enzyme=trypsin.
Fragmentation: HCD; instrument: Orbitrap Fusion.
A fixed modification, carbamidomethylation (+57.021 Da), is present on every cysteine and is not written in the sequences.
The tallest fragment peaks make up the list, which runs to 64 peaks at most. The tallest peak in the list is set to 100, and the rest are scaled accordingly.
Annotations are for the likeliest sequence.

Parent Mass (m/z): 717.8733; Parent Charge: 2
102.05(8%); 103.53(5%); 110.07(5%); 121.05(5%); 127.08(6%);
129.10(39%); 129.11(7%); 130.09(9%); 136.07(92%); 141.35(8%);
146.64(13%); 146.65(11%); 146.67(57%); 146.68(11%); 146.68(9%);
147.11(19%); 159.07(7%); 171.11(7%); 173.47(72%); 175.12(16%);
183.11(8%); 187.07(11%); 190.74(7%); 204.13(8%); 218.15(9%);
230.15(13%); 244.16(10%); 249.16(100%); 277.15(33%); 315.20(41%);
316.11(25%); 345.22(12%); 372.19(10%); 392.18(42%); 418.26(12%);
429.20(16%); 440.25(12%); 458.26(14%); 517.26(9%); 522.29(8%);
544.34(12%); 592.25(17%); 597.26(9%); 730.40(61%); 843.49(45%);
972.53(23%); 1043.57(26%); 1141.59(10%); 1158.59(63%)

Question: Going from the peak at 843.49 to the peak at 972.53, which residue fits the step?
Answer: Taking the difference yields 129.04, in agreement with glutamate (E), residue mass 129.04.

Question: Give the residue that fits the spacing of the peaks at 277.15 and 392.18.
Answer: Observed difference: 115.03. Matching residue: aspartate (D). Residue mass: 115.03.

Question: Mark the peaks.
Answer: y1 147.11; y2 218.15; y3 315.20; y5 544.34; y7 730.40; y8 843.49; y9 972.53; y10 1043.57; y10++ 522.29; y11 1158.59; b2 277.15; b3 392.18; b5 592.25; y1-H2O 129.10; y1-NH3 130.09; y11-NH3 1141.59; a2 249.16; internal DA-CO 159.07; internal IG 171.11; internal DA 187.07; internal TK 230.15; internal DAE 316.11; internal LDAE 429.20; imm. E 102.05; imm. Y 136.07

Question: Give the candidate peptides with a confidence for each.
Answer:
  YLDAEIGETKPAK - 90%

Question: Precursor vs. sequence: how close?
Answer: Compared with the calculated m/z (717.8774), the error amounts to -5.7 ppm.

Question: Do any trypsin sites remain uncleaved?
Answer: Count: 0.

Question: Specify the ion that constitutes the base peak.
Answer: Assignment for m/z 249.16: a2, i.e. the first 2 residues (YL), charge 1+, minus CO.

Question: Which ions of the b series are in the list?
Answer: b2, b3 and b5.